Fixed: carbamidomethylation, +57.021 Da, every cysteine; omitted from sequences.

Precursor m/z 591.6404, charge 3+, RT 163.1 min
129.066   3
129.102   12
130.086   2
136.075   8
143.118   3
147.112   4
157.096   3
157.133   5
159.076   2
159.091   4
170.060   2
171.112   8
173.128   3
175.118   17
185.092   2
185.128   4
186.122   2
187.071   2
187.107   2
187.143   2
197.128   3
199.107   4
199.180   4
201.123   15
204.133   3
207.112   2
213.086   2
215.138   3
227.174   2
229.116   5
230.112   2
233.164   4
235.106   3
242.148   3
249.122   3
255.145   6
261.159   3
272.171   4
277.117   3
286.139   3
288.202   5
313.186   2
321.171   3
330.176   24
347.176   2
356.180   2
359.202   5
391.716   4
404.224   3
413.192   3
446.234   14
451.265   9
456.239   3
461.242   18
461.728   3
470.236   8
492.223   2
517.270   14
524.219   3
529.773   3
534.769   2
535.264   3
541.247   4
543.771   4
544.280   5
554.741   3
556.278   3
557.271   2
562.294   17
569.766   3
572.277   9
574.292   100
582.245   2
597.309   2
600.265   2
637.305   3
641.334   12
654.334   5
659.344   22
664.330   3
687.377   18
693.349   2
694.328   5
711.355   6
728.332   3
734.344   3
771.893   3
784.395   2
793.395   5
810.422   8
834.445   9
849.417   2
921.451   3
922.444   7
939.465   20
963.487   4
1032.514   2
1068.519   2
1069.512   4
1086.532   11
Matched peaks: y1 +R = 175.118; y2 +P = 272.171; y3 +S = 359.202; y4 +S = 446.234; y5 +A = 517.270; y6 +G = 574.292; y7 +L = 687.377; y8 +F = 834.445; y9 +E = 963.487; b3 +QFH = 413.192; b4 +Q = 541.247; b5 +I = 654.334; b6 +G = 711.355; b6^2+ = 356.180; b7 +V = 810.422; b8 +E = 939.465; b8^2+ = 470.236; b9 +F = 1086.532; b9^2+ = 543.771; y2-NH3 = 255.145; y6-H2O = 556.278; y6-NH3 = 557.271; b4-NH3 = 524.219; b5-NH3 = 637.305; b6-H2O = 693.349; b6-NH3 = 694.328; b6-H2O^2+ = 347.176; b7-NH3 = 793.395; b8-H2O = 921.451; b8-NH3 = 922.444; b8-NH3^2+ = 461.728; b9-H2O = 1068.519; b9-NH3 = 1069.512; b9-H2O^2+ = 534.769; internal GA = 129.066; internal GV-CO = 129.102; internal IG-CO = 143.118; internal GV = 157.096; internal AS = 159.076; internal IG = 171.112; internal SP = 185.092; internal VE-CO = 201.123; internal VE = 229.116; internal FL-CO = 233.164; internal QI = 242.148; internal EF-CO = 249.122; internal FL = 261.159; internal EF = 277.117; internal GVE = 286.139
Likeliest peptide: QFHQIGVEFLGASSPR, 0.99
Mods: none
Monoisotopic mass: 1771.9006 Da
Precursor mass error: -0.7 ppm
Share of listed intensity explained: 61%
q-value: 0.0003
Neutral mass: 1771.899 Da

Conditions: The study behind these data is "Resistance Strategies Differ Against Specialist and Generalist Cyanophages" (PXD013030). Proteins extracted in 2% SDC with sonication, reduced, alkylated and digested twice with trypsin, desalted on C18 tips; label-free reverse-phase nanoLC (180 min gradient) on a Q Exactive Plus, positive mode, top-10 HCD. Experimental condition: organism: Synechococcus; treatment: cyanophage infection. Proteins were subjected to digestion with trypsin. Precursors were fragmented using HCD.